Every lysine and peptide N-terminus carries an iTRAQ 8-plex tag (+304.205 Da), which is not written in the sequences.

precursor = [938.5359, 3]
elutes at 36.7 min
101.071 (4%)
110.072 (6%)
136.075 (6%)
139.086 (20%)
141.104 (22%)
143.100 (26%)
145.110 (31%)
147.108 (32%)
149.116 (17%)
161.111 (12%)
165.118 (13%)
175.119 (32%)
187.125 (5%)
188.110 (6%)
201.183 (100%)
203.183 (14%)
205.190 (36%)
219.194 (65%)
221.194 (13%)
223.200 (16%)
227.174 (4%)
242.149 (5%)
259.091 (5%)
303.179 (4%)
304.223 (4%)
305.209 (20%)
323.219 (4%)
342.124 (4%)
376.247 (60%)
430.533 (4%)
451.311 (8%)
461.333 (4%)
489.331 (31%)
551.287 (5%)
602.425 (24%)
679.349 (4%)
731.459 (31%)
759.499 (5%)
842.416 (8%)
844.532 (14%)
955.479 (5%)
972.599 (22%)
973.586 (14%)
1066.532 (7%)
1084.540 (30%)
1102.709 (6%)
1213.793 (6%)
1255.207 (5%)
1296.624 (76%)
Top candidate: ALLELQLKPDELYQTFQR, probability 99%
Mods: only the fixed ones | Molecular formula: C115[13C]14H209N31[15N]2O36 | Calculated monoisotopic mass: 2812.5948 Da | Mass error: -3.2 ppm | Intensity explained: 42% | Bond coverage: 13 of 17 | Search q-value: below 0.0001 | Precursor neutral mass: 2812.586 Da | Order taken from the database: L7-K8, P9-D10, E11-L12, T15-F16
Assigned peaks:
- y1, 175.119
- y2, 303.179
- y4, 551.287
- y5, 679.349
- y6, 842.416
- y8, 1084.540
- y10, 1296.624
- b1, 376.247
- b2, 489.331
- b3, 602.425
- b4, 731.459
- b5, 844.532
- b6, 972.599
- b8 2+, 759.499
- y8-H2O, 1066.532
- a2, 461.333
- internal LL, 227.174
- internal LQ, 242.149
- imm(Q), 101.071
- imm(Y), 136.075

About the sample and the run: The origin of the sample is Acanthochromis polyacanthus. The sample: material: whole brain; time: juvenile, 5 weeks old; extract: protein, tryptic peptides, SCX fractionated; mixed channels: control and elevated CO2 (short-term, long-term, inter-generational) for sensitive and tolerant parental phenotypes. The enzyme used for digestion was trypsin. The peptides were measured on Q Exactive HF.